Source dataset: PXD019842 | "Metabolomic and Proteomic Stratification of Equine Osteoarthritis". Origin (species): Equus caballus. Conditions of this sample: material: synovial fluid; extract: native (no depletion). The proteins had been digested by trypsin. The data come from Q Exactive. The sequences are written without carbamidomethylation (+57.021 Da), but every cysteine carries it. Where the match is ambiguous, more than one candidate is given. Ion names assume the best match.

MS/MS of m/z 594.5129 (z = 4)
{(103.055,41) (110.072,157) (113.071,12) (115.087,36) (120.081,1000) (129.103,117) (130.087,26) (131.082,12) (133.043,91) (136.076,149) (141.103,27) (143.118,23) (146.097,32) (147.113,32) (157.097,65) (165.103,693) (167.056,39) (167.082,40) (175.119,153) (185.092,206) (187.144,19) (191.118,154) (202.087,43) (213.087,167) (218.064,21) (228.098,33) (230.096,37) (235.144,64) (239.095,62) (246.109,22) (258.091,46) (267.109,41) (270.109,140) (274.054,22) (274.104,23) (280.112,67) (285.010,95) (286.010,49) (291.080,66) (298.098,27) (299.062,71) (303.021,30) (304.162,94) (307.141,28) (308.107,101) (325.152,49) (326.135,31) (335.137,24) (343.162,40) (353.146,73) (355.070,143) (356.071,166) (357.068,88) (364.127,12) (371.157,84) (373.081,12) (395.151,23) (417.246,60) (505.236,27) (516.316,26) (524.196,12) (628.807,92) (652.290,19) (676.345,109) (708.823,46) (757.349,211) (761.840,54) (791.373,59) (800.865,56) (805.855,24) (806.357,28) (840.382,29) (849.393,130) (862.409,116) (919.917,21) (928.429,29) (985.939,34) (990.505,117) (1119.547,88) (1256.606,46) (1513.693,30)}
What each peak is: 175.119 y1 | 304.162 y2 | 417.246 y3 | 516.316 y4 | 676.345 y5 | 791.373 y6 | 862.409 y7 | 990.505 y8 | 1119.547 y9 | 1256.606 y10 | 628.807 y10 2+ | 708.823 y11 2+ | 1513.693 y12 | 757.349 y12 2+ | 505.236 y12 3+ | 800.865 y13 2+ | 849.393 y14 2+ | 928.429 y16 2+ | 985.939 y17 2+ | 308.107 b2 | 840.382 y14-H2O 2+ | 919.917 y16-NH3 2+ | 280.112 a2 | 157.097 internal PS-CO | 167.082 internal PS-H2O | 185.092 internal PS | 213.087 internal PD | 230.096 internal CP-CO | 258.091 internal CP | 267.109 internal HE | 270.109 internal PDG | 274.104 internal DGT | 298.098 internal CH | 343.162 internal GTPS | 371.157 internal PDGT | 395.151 internal PCH | 524.196 internal PCHE | 652.290 internal PCHEK | 110.072 imm H | 120.081 imm F | 133.043 imm C(cam)
Peptide call: FCPDGTPSPCHEKADCVLER (high, 99%)
Elemental formula: C98H151N29O34S3; Monoisotopic mass: 2374.0140 Da; Error: +3.6 ppm; Matched intensity: 59%; Backbone bonds with an ion: 17 of 19; Source protein: Cartilage oligomeric matrix protein (COMP, F6U3D3); Measured neutral mass: 2374.022 Da; Stretches of unproven order: F1-C2, G5-T6